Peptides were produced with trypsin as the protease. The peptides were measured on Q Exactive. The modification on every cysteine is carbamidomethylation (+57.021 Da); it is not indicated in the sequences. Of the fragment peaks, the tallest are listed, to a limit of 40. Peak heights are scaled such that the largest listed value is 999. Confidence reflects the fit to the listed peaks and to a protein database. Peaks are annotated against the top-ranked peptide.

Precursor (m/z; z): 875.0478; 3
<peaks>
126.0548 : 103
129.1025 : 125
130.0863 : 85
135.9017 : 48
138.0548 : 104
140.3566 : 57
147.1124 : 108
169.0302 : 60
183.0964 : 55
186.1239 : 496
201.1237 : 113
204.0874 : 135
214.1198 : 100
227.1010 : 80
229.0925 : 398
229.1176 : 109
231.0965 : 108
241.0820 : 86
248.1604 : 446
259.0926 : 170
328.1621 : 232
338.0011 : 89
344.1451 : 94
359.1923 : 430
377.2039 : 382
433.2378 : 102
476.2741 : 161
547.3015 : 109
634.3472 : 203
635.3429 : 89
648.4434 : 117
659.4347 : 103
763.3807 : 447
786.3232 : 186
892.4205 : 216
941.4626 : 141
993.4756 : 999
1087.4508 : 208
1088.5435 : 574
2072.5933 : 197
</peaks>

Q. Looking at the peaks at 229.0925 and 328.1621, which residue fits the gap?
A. A difference of 99.0696 is observed; it matches valine (V), residue mass 99.0684.

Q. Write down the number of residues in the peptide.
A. Length: 24 residues.

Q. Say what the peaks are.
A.
129.1025 → y1-H2O
130.0863 → y1-NH3
147.1124 → y1
186.1239 → NV-CO internal
201.1237 → VT internal
214.1198 → NV internal
229.0925 → b2
229.1176 → DL internal
231.0965 → TE internal
241.0820 → EE-H2O internal
248.1604 → y2
259.0926 → EE internal
328.1621 → b3
344.1451 → DDL internal
359.1923 → y3-H2O
377.2039 → y3
476.2741 → y4
547.3015 → y5
634.3472 → y6
763.3807 → y7
786.3232 → b7
892.4205 → y8
993.4756 → y9
1087.4508 → b10

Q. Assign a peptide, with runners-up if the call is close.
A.
- NNVDDLDSDVEEADVTEESAVETK, 0.99